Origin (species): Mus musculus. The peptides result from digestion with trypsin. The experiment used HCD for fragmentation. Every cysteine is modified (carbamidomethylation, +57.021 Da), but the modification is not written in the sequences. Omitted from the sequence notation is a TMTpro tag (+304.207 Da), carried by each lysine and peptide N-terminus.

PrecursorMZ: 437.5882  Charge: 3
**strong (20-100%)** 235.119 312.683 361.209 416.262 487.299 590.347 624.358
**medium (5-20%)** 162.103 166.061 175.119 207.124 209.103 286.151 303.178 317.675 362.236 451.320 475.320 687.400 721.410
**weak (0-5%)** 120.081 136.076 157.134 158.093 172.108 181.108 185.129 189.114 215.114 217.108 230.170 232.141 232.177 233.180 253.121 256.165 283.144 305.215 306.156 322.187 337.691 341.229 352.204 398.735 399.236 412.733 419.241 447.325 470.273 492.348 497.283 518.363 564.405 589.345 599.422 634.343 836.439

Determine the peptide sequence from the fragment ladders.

Precursor record: m/z 437.5882 | charge 3+ | neutral mass 1309.743 Da.

y series, read from the C-terminus, starting from water plus a proton (19.018):
y1 175.119: +156.101 = R
y2 232.141: +57.022 = G
y3 303.178: +71.037 = A
y4 416.262: +113.084 = L/I
y5 487.299: +71.037 = A
y6 624.358: +137.059 = H
y7 721.410: +97.052 = P
y8 836.439: +115.029 = D
Intact peptide (MH+) less the final y ion: 474.31 = a mass that would fit A + V, or G + L/I, after taking off the terminal +304.21

Stepping through the b ions from the N-terminus, beginning from a proton (1.007):
b1 362.236: +361.229 = G with the terminal +304.21
b2 475.320: +113.084 = L/I
b3 590.347: +115.027 = D
b4 687.400: +97.053 = P

The matching peptide is GLDPHALAGR; 1309.743 Da is its calculated mass. These steps cannot tell L from I.

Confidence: 99%
Ions assigned: 175.119 (y1 +R) | 232.141 (y2 +G) | 303.178 (y3 +A) | 416.262 (y4 +L) | 487.299 (y5 +A) | 624.358 (y6 +H) | 312.683 (y6++) | 721.410 (y7 +P) | 361.209 (y7++) | 836.439 (y8 +D) | 362.236 (b1 +G) | 475.320 (b2 +L) | 590.347 (b3 +D) | 687.400 (b4 +P) | 412.733 (b5++ +H) | 158.093 (y1-NH3) | 215.114 (y2-NH3) | 286.151 (y3-NH3) | 399.236 (y4-NH3) | 470.273 (y5-NH3) | 447.325 (a2) | 157.134 (internal-AL-CO) | 181.108 (internal-HA-CO) | 185.129 (internal-AL) | 207.124 (internal-PH-CO) | 209.103 (internal-HA) | 235.119 (internal-PH) | 256.165 (internal-ALA) | 306.156 (internal-PHA) | 322.187 (internal-HAL) | 419.241 (internal-PHAL) | 305.215 (tag ion)